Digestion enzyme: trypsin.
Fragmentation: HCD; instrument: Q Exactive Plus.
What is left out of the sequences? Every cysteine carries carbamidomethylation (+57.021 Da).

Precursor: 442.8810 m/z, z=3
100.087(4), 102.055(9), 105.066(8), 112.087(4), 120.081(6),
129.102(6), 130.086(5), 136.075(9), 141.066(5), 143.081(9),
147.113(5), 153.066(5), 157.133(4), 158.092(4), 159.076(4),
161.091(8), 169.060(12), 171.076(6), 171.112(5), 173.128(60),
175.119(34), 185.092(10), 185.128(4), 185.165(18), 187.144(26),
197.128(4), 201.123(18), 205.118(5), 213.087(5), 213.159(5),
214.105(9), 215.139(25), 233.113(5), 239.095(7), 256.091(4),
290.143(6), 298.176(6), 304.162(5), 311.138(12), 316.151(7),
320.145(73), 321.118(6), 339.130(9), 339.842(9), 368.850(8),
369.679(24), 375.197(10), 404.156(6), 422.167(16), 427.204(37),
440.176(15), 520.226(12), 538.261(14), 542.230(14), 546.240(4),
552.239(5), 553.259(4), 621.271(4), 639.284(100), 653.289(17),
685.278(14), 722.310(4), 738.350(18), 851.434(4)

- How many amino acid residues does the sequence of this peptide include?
  12 residues.

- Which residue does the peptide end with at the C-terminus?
  Residue: arginine (R).

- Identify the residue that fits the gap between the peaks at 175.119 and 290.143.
  The interval measures 115.024 and matches aspartate (D), residue mass 115.027.

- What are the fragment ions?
  y1 +R = 175.12 | y2 +D = 290.14 | y3 +H = 427.20 | y3++ = 214.11 | y4 +D = 542.23 | y5 +P = 639.28 | y5++ = 320.15 | y6 +V = 738.35 | y6++ = 369.68 | y7 +I = 851.43 | y1-NH3 = 158.09 | y5-H2O = 621.27 | y5-H2O++ = 311.14 | b2-H2O = 169.06 | b3-H2O = 256.09 | a1 = 102.06 | a2 = 159.08 | int(PD-CO) = 185.09 | int(IV-CO) = 185.17 | int(TI-CO) = 187.14 | int(VP) = 197.13 | int(PD) = 213.09 | int(IV) = 213.16 | int(TI) = 215.14 | Imm-R-NH3 = 112.09

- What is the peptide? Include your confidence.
  EGSTTIVPDHDR - high, 99%

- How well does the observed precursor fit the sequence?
  Theoretical m/z = 442.8810, thus error = 0.0 ppm.

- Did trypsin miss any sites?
  No site was missed.

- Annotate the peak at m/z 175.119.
  m/z 175.119 corresponds to y1, i.e. the last residue (R), charge 1+.

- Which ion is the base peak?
  m/z 639.284 is y5: the last 5 residues (PDHDR), charge 1+.